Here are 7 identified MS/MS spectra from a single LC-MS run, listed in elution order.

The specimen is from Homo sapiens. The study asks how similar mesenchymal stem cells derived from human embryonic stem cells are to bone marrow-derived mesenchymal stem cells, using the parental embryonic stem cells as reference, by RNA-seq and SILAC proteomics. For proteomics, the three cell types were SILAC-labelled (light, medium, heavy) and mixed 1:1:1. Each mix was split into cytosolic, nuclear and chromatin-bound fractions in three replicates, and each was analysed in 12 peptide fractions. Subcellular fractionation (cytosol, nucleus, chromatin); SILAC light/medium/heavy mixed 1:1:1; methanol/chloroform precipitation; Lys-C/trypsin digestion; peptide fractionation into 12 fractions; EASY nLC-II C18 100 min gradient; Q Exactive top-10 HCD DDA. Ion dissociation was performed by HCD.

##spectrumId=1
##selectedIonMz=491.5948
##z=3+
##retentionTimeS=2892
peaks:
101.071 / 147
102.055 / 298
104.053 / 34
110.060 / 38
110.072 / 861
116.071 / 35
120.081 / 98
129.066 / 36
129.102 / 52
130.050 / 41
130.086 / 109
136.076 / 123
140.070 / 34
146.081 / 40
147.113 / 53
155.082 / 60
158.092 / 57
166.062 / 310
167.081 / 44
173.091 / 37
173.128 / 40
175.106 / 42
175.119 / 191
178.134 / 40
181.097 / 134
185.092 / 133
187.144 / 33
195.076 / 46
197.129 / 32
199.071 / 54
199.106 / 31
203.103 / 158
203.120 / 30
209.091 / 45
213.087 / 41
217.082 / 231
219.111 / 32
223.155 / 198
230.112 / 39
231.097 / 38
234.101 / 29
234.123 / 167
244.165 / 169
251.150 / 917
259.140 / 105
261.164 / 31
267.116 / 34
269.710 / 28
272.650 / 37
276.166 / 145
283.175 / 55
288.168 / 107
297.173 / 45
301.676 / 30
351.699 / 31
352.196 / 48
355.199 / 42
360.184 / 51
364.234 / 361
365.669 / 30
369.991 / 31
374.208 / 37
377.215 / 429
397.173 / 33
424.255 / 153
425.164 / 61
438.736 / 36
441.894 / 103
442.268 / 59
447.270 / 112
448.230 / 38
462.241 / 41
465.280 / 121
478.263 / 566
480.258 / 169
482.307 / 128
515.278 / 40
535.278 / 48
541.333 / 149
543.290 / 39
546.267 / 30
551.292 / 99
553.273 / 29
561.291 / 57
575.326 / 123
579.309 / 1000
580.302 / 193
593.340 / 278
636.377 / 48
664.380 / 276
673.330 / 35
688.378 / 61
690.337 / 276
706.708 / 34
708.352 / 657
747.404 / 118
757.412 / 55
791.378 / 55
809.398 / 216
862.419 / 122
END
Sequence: IHITQATETTTTR
Match confidence: confident
Ion assignments: imm Q 101.071, imm E 102.055, imm H 110.072, internal AT-H2O 155.082, y1-NH3 158.092, internal AT 173.091, internal TT-CO 175.106, y1 175.119, internal TT-H2O 185.092, internal TT 203.103, internal TE-H2O 213.087, a2 223.155, internal TQ 230.112, internal TE 231.097, b2 251.150, y2-NH3 259.140, y2 276.166, b5-H2O 2+ 288.168, b5 2+ 297.173, internal HIT 352.196, y3-NH3 360.184, b3 364.234, b7-H2O 2+ 374.208, y3 377.215, b8-H2O 2+ 438.736, b4-H2O 447.270, b4 465.280, y4 478.263, internal HITQ 480.258, y10-H2O 2+ 546.267, b5-H2O 575.326, y5 579.309, b5 593.340, b6 664.380, y6-H2O 690.337, y6 708.352, y7 809.398, y8-H2O 862.419

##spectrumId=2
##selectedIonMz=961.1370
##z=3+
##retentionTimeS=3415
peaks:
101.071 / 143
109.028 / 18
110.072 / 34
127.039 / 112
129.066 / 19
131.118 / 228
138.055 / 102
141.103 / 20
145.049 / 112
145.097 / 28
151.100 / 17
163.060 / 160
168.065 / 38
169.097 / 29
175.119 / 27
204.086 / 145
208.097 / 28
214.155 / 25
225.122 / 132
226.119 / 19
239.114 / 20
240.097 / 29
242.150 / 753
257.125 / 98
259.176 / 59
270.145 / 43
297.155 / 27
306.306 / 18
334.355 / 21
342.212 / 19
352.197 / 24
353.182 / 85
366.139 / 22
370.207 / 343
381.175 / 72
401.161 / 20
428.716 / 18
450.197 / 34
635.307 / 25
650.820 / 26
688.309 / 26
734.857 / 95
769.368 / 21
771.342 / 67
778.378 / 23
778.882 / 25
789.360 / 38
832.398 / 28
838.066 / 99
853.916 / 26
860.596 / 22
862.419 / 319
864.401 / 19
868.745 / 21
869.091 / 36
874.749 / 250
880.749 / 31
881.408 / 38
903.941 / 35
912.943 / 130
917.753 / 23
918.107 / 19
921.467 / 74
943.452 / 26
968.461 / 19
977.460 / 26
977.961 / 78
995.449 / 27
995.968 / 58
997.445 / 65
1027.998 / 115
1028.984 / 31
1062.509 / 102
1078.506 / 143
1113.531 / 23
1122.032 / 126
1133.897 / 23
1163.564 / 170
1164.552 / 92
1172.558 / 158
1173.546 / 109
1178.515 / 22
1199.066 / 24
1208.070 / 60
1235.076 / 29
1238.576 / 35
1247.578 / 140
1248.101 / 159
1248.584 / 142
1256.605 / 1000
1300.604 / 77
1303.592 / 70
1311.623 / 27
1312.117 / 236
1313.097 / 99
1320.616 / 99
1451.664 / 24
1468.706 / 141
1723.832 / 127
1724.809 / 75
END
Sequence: LQQPATSTTETPASPAHTTPQTQSTSGR
Match confidence: confident
Ion assignments: imm Q 101.071, imm H 110.072, internal PA-CO 141.103, internal PA 169.097, y1 175.119, a2 214.155, b2-NH3 225.122, internal QP 226.119, internal HT 239.114, b2 242.150, internal QQ 257.125, internal PAT 270.145, internal QPA 297.155, a3 342.212, b3-H2O 352.197, b3-NH3 353.182, b3 370.207, y6 635.307, y12 2+ 650.820, y14 2+ 734.857, y15-H2O 2+ 769.368, y15 2+ 778.378, y15 2+ M+1 778.882, y25 3+ 838.066, y17-NH3 2+ 853.916, y17 2+ 862.419, y8 864.401, y26 3+ 880.749, y18-H2O 2+ 903.941, y18 2+ 912.943, y9-H2O 943.452, y19-H2O 2+ 968.461, y19 2+ 977.460, y20 2+ 1027.998, y10 1062.509, y21 2+ 1078.506, y22-NH3 2+ 1113.531, y22 2+ 1122.032, y11 1163.564, y23 2+ 1172.558, y24-H2O 2+ 1199.066, y24 2+ 1208.070, b12-NH3 1238.576, y25-H2O 2+ 1247.578, y25-NH3 2+ 1248.101, y25 2+ 1256.605, y12 1300.604, y26-H2O 2+ 1311.623, y26-NH3 2+ 1312.117, y26 2+ 1320.616, y14-NH3 1451.664, y14 1468.706, y17 1723.832

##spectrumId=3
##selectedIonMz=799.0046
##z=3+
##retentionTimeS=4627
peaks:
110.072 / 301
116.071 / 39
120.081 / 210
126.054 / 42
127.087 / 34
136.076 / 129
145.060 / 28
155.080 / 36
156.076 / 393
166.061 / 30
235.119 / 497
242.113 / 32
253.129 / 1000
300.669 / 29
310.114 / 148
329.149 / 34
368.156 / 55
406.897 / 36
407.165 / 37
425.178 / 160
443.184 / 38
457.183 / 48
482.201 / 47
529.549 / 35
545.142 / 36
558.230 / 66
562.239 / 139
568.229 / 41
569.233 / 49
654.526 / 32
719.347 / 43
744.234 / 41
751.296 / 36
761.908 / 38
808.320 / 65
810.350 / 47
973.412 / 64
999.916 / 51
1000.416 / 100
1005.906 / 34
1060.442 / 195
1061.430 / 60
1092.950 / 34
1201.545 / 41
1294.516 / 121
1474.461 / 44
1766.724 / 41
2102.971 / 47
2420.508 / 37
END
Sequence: GSGPSGGSGGGANGTSFSYTFHGDPH
Match confidence: probable
Ion assignments: imm H 110.072, imm F 120.081, internal GP-CO 127.087, imm Y 136.076, b2 145.060, internal GP 155.080, y1 156.076, y2-H2O 235.119, internal SGP 242.113, y2 253.129, internal HGD 310.114, y3 368.156, y4-H2O 407.165, y4 425.178, b6 443.184, internal FHGD 457.183, b7-H2O 482.201, y5 562.239, b8-H2O 569.233, y7 810.350, y8 973.412, b14 1000.416, b23-NH3 2+ 1005.906, y9 1060.442

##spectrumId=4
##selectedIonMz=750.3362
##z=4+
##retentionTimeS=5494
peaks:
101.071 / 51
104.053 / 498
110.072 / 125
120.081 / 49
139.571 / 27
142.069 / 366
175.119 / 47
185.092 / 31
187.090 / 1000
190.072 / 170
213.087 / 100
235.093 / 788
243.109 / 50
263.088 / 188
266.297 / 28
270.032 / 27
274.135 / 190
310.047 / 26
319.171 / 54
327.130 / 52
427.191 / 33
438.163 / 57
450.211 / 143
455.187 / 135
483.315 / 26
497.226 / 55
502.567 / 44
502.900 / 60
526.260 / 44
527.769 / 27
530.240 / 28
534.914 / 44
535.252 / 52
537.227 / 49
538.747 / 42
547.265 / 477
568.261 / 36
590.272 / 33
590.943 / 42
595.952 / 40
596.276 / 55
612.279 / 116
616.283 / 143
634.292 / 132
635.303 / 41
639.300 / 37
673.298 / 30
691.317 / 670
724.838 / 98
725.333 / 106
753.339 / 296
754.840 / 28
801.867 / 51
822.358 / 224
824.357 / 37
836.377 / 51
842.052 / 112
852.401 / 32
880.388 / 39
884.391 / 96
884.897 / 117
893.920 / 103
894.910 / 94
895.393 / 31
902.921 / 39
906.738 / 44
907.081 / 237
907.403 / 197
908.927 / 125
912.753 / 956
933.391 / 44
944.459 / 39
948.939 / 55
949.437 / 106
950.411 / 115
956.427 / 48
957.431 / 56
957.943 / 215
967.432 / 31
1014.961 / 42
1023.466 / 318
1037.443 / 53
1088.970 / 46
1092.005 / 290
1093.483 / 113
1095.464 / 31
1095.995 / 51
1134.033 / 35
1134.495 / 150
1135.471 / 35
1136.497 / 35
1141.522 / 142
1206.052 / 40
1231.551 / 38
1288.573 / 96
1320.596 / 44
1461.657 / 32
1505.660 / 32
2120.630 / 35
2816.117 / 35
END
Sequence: MMPDNGAVHNDRFPQGPPSQMGSPMGSR
Match confidence: confident
Ion assignments: imm Q 101.071, imm M 104.053, imm H 110.072, imm F 120.081, y1 175.119, internal PS 185.092, internal PD 213.087, a2 235.093, internal NGA 243.109, b2 263.088, y5 2+ 274.135, y3 319.171, internal PDN 327.130, y4 450.211, internal PDNGA 455.187, y5-NH3 530.240, y5 547.265, y12 2+ 616.283, y6 634.292, y7-H2O 673.298, y7 691.317, y8 822.358, y24 3+ 842.052, y25 3+ 880.388, b16 2+ 884.391, b16 2+ M+1 884.897, y17 2+ 908.927, y26 3+ 912.753, y9-NH3 933.391, y9 950.411, y27 3+ 956.427, y18-H2O 2+ 957.431, y18-NH3 2+ 957.943, y19-NH3 2+ 1014.961, y19 2+ 1023.466, y10 1037.443, b20 2+ 1088.970, y20 2+ 1092.005, y11 1134.495, y21 2+ 1141.522, y12 1231.551, y13 1288.573

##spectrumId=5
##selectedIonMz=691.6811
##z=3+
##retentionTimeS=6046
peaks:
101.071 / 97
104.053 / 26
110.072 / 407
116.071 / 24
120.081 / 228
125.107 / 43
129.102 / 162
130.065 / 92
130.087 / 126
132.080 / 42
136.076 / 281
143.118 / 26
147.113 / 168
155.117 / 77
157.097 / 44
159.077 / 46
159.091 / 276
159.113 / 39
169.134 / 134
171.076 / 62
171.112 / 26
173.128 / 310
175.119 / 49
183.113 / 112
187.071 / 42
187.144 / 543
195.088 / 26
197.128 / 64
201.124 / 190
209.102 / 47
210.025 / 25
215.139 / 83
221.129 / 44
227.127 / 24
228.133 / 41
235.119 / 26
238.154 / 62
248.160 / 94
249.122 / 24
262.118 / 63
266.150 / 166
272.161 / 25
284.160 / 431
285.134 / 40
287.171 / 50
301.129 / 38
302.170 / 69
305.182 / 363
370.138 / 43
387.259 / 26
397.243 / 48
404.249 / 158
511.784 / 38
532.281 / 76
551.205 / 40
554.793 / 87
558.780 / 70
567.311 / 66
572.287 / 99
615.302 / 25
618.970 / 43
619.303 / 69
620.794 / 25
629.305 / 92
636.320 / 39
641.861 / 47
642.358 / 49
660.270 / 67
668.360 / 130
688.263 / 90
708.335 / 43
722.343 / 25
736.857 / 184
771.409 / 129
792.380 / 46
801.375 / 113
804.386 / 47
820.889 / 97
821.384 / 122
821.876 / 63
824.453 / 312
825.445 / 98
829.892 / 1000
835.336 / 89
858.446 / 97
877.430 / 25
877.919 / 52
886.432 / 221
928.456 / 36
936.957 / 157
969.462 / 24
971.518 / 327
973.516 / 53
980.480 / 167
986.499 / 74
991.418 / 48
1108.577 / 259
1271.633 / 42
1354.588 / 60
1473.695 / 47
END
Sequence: LSTIGESNYHFGVTYVGTK
Match confidence: confident
Ion assignments: imm H 110.072, y2-NH3 2+ 116.071, imm F 120.081, y1-H2O 129.102, y1-NH3 130.087, imm Y 136.076, internal IG-CO 143.118, y1 147.113, internal GV 157.097, internal GT 159.077, internal IG 171.112, a2 173.128, b2-H2O 183.113, internal GE 187.071, internal TI-CO 187.144, internal TI-H2O 197.128, b2 201.124, internal TI 215.139, y2 248.160, internal TIG 272.161, y5 2+ 284.160, internal HF 285.134, y3-H2O 287.171, internal YH 301.129, b3 302.170, y3 305.182, b4-H2O 397.243, y4 404.249, y10 2+ 554.793, y5 567.311, y11 2+ 636.320, y6 668.360, y13 2+ 736.857, y14-H2O 2+ 792.380, y14 2+ 801.375, y15-H2O 2+ 820.889, y15-NH3 2+ 821.384, y8 824.453, y15 2+ 829.892, y16-H2O 2+ 877.430, y16-NH3 2+ 877.919, y16 2+ 886.432, y17-NH3 2+ 928.456, y17 2+ 936.957, y9 971.518, y18 2+ 980.480, y10 1108.577, y11 1271.633

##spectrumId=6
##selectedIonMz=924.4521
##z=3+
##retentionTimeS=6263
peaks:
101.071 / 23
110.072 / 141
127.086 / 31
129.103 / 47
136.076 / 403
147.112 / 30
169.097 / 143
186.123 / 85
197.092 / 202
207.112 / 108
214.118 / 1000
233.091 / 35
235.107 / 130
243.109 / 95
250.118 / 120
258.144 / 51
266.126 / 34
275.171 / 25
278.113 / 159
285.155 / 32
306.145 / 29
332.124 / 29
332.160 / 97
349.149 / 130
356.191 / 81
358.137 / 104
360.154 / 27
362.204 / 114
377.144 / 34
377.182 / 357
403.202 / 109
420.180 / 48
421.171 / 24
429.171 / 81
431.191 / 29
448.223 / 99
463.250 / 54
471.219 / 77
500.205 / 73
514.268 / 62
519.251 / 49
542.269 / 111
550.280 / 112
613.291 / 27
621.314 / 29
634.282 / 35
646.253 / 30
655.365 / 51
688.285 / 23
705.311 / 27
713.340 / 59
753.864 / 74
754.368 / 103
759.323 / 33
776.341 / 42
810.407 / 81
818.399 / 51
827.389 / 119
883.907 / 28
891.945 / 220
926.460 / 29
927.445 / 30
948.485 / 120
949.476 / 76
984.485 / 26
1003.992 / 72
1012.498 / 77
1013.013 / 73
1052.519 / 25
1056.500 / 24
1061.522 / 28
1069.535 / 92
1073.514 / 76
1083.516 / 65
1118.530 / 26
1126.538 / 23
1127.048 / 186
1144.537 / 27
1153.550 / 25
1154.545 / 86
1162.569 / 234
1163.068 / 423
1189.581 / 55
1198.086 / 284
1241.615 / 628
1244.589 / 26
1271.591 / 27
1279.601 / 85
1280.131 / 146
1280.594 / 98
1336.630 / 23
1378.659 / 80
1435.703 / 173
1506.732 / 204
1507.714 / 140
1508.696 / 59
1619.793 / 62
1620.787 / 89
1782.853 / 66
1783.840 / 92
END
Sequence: VNYAADNQIYIAGHPAFVNYSTSQK
Match confidence: confident
Ion assignments: imm Q 101.071, imm H 110.072, y1-H2O 129.103, imm Y 136.076, y1 147.112, internal PA 169.097, a2 186.123, b2-NH3 197.092, internal YA-CO 207.112, b2 214.118, internal YA 235.107, internal NQ 243.109, internal NY-CO 250.118, y2-NH3 258.144, internal AGH 266.126, y2 275.171, internal NY 278.113, internal YAA 306.145, internal NYA 349.149, internal NQI 356.191, internal DNQ 358.137, b3-NH3 360.154, y3 362.204, b3 377.182, internal YAAD 421.171, internal ADNQ 429.171, b4-NH3 431.191, b4 448.223, y4 463.250, internal DNQI 471.219, b5 519.251, y5 550.280, y11 2+ 621.314, b6 634.282, y6 713.340, y14 2+ 753.864, y14 2+ M+1 754.368, y15 2+ 810.407, y7 827.389, y16 2+ 891.945, y8 926.460, y17 2+ 948.485, y18-NH3 2+ 1003.992, y18 2+ 1012.498, y9-NH3 1056.500, y19 2+ 1069.535, y9 1073.514, y20-NH3 2+ 1118.530, y10-H2O 1126.538, y20 2+ 1127.048, y21-H2O 2+ 1153.550, y21 2+ 1162.569, y21 2+ M+1 1163.068, y22-NH3 2+ 1189.581, y22 2+ 1198.086, y11 1241.615, y23 2+ 1279.601, b12 1336.630, y12 1378.659, y13 1435.703, y14 1506.732, y15 1619.793, y15 M+1 1620.787, y16 1782.853

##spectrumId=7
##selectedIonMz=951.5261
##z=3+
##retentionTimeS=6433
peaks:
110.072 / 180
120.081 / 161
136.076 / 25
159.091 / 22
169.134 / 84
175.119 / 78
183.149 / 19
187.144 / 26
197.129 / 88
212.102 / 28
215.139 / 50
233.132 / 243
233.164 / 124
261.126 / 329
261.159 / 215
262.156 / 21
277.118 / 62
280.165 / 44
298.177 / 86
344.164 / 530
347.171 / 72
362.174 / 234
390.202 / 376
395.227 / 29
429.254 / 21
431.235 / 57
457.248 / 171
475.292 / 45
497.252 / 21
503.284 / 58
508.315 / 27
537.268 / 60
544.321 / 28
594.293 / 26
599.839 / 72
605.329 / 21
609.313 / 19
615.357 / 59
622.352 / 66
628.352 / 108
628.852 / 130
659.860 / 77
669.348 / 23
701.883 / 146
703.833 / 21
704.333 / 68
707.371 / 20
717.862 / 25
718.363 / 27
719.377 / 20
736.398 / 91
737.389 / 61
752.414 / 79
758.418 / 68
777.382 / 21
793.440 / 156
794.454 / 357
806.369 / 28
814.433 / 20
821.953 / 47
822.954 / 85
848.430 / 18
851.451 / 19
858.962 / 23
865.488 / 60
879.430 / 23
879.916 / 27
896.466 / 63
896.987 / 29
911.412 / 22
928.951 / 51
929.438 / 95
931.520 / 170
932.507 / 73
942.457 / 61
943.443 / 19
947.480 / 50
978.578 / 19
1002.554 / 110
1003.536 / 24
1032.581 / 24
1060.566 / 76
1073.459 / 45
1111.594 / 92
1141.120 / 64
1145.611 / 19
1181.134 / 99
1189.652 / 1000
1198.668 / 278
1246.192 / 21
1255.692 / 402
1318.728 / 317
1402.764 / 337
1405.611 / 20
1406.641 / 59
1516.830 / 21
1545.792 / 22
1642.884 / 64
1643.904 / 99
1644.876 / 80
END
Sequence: M[Oxidation]ITIPPSILNNPNIPNEIIHALQAGR
Match confidence: probable
Ion assignments: imm H 110.072, y1 175.119, b2-CH4SO 197.129, a2 233.132, b2 261.126, b3-CH4SO 298.177, b3-H2O 344.164, b3 362.174, internal IPPS 395.227, y4 431.235, b4-H2O 457.248, b5-CH4SO 508.315, y5 544.321, y6 615.357, internal PPSILN 622.352, y12 2+ 659.860, y7 752.414, y15 2+ 821.953, y8 865.488, y9 978.578, y21 2+ 1141.120, y22-NH3 2+ 1181.134, y22 2+ 1189.652, y23 2+ 1246.192, y12 1318.728, b14-H2O 1516.830, y15 1642.884